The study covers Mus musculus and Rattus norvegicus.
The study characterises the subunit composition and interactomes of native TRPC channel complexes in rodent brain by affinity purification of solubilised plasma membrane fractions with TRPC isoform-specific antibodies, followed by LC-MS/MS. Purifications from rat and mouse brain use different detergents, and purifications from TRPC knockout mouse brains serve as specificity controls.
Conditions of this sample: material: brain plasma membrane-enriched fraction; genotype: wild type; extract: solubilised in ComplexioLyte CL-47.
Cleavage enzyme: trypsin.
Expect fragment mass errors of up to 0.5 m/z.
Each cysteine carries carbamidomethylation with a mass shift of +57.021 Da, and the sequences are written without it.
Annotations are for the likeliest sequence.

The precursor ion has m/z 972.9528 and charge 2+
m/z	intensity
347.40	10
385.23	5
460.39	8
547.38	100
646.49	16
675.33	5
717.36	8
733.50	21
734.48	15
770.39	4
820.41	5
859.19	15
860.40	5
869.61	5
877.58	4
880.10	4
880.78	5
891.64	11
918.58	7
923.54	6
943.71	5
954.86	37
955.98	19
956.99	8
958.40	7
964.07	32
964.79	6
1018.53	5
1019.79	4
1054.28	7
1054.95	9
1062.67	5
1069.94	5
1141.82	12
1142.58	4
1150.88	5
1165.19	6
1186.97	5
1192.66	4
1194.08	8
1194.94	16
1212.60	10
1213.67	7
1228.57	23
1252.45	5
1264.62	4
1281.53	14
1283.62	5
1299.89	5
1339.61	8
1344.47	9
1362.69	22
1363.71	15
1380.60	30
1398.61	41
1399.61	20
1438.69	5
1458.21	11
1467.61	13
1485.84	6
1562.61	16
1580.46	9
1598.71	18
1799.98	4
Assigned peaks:
* 347.40 = y3
* 547.38 = y5
* 646.49 = y6
* 717.36 = b6
* 733.50 = y7
* 859.19 = y16(2+)
* 880.78 = y8
* 891.64 = b8
* 964.07 = p-H2O(2+)
* 1141.82 = y11
* 1212.60 = b11
* 1213.67 = b11 isotope
* 1228.57 = y12
* 1281.53 = b12-H2O
* 1299.89 = b12
* 1339.61 = y13-NH3
* 1380.60 = b13-H2O
* 1398.61 = b13
* 1399.61 = b13 isotope
* 1467.61 = b14-H2O
* 1485.84 = b14
* 1598.71 = b15
Proposed peptides:
1) DIQMTQSSSSFSVSLGDR: high, 99%
Modified residues: none; Chemical formula: C79H129N23O32S; Calculated monoisotopic mass: 1943.8895 Da; Mass error: +0.8 ppm; Cleavages seen: 10 of 17; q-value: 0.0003; Observed mass: 1943.891 Da; Order not shown by the fragments: D1-I2, Q3-Q6, G16-R18